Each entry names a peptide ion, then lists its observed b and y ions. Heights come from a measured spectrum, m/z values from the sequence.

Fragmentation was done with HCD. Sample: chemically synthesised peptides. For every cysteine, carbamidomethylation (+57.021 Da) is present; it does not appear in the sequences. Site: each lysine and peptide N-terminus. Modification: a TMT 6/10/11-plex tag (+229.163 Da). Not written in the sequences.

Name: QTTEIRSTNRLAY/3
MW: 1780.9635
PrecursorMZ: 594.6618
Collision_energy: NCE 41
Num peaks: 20
182.081 410 y1
253.118 130 y2
358.229 380 b1
459.276 270 b2
479.780 120 b6++
490.767 50 y8++
522.303 50 y4
523.296 30 b7++
547.309 929 y9++
560.324 370 b3
573.819 70 b8++
630.841 260 b9++
636.346 90 y5
662.354 130 y11++
689.367 999 b4
708.891 20 b10++
712.878 60 y12++
737.394 130 y6
802.451 90 b5
824.426 410 y7

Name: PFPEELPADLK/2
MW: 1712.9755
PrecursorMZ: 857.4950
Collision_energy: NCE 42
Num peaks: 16
327.223 90 b1
376.276 569 y1
474.291 729 b2
489.360 999 y2
571.344 20 b3
604.387 140 y3
675.424 30 y4
700.387 170 b4
772.477 579 y5
829.429 400 b5
885.561 90 y6
942.513 120 b6
1014.603 30 y7
1143.646 10 y8
1225.630 70 b9
1240.699 80 y9

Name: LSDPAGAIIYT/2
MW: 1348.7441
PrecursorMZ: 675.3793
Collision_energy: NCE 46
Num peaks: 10
120.066 10 y1
283.129 30 y2
343.254 90 b1
430.286 70 b2
545.313 999 b3
642.366 80 b4
713.403 100 b5
770.425 529 b6
841.462 340 b7
954.546 30 b8

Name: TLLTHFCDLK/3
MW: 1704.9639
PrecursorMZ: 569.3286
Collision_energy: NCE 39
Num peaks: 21
331.218 130 b1
376.276 509 y1
382.712 50 y4++
398.250 529 b5++
444.302 330 b2
456.247 20 y5++
471.784 100 b6++
489.360 649 y2
524.776 120 y6++
551.799 50 b7++
557.386 529 b3
575.300 30 y7++
604.387 430 y3
609.313 190 b8++
658.434 999 b4
665.855 10 b9++
764.417 539 y4
795.493 110 b5
911.486 280 y5
1048.545 20 y6
1149.592 10 y7